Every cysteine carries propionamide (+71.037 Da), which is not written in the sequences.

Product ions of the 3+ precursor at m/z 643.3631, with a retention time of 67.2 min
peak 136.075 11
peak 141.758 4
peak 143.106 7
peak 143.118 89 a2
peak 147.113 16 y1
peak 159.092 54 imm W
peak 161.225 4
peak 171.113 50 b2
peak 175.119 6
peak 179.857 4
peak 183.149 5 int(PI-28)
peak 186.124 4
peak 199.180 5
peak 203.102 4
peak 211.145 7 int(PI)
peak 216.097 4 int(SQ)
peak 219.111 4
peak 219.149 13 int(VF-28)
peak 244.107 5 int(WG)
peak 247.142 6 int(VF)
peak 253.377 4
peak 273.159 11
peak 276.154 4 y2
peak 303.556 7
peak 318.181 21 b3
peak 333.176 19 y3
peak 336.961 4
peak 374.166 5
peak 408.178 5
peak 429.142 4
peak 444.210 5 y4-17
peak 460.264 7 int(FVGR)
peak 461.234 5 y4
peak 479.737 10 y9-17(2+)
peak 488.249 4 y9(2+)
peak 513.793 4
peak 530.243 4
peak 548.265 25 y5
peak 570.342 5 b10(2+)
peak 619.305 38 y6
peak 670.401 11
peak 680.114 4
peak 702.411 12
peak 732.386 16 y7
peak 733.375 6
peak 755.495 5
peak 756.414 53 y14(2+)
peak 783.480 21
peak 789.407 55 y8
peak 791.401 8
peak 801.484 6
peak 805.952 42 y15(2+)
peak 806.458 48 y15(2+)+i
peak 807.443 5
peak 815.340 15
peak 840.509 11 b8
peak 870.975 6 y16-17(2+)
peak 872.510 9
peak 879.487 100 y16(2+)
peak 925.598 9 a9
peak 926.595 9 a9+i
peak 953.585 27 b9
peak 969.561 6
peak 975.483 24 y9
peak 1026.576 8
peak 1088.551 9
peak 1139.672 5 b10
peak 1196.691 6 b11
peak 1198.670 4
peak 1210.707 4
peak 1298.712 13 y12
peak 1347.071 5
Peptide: AVFVGRPIIWGLASQGEK - high
Mods: none | Formula: C90H142N24O23 | Error: -0.3 ppm | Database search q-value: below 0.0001 | Protein: (S)-2-hydroxy-acid oxidase (HAO1, E1BC79) | Position in protein: 310-327 | Precursor neutral mass: 1927.067 Da | Order not fixed by the main ion series: A1-V2, G5-R6, P7-I8

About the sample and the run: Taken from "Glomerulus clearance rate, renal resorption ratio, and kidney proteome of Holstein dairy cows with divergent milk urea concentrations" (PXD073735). Sample from Bos taurus. The sample: strain: German Holstein; material: kidney cortex and medulla; medium: total mixed ration, 15% crude protein. Peptides were produced with trypsin as the protease. MS/MS acquired on Q Exactive HF.